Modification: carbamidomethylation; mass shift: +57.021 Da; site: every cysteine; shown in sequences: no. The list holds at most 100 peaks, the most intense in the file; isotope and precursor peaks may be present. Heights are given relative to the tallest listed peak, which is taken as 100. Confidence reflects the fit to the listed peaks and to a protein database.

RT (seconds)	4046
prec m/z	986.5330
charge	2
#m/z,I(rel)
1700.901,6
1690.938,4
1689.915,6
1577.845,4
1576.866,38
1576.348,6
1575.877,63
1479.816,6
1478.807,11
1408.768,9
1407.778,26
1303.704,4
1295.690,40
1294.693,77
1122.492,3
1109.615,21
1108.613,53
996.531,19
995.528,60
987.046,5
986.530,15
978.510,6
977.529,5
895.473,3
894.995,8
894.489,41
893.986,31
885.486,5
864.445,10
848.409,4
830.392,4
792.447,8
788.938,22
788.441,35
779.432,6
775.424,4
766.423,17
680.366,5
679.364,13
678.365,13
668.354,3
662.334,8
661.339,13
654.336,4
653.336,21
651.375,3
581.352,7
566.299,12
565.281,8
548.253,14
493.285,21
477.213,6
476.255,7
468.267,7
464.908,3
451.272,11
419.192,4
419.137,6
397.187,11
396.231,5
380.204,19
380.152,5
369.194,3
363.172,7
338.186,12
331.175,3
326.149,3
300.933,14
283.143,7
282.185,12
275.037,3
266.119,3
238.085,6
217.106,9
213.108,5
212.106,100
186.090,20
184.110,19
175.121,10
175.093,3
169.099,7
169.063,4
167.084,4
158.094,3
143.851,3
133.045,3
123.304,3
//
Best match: ANPNPALWLTQLSDLYR [0.99]
Mods: none; Calculated mass: 1971.0214 Da; Precursor error: +15.2 ppm; Bond coverage: 14 of 16; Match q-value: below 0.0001; Protein match: ATP-dependent helicase/nuclease subunit A (addA, A0AAW8RAB4); Residues: 194-210; Taxon: Carnobacterium divergens; Observed mass: 1971.051 Da; Order not fixed by the main ion series: A1-N2, T10-Q11
Marked peaks: 158.094 [a2], 169.063 [b2-NH3], 169.099 [int(PA)], 175.121 [y1], 184.110 [int(NP-CO)], 186.090 [b2], 212.106 [int(NP)], 213.108 [int(NP) isotope], 266.119 [b3-NH3], 282.185 [int(PAL)], 283.143 [b3], 326.149 [int(NPN)], 338.186 [y2], 369.194 [a4], 396.231 [int(NPAL)], 397.187 [b4], 451.272 [y3], 468.267 [int(PALW)], 477.213 [b5-NH3], 493.285 [int(PNPAL)], 548.253 [b6-NH3], 565.281 [b6], 566.299 [y4], 581.352 [int(PALWL)], 653.336 [y5], 654.336 [y5 isotope], 661.339 [b7-NH3], 678.365 [b7], 679.364 [int(PNPALW)], 680.366 [int(PNPALW) isotope], 766.423 [y6], 779.432 [y13-H2O 2+], 788.441 [y13 2+], 788.938 [y13 2+ isotope], 864.445 [b8], 893.986 [y15 2+], 894.489 [y15 2+ isotope], 894.995 [y15 2+ 2nd isotope], 977.529 [b9], 978.510 [y8-NH3], 986.530 [parent 2+], 995.528 [y8], 996.531 [y8 isotope], 1108.613 [y9], 1109.615 [y9 isotope], 1294.693 [y10], 1295.690 [y10 isotope], 1407.778 [y11], 1478.807 [y12], 1479.816 [y12 isotope], 1575.877 [y13], 1689.915 [y14]

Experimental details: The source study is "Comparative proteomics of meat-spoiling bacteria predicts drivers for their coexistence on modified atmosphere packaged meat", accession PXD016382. Sample conditions: material: bacterial cells; medium: meat simulation medium; time: exponential growth phase. The digesting enzyme was trypsin. Instrument: Q Exactive HF-X (fragmentation by HCD).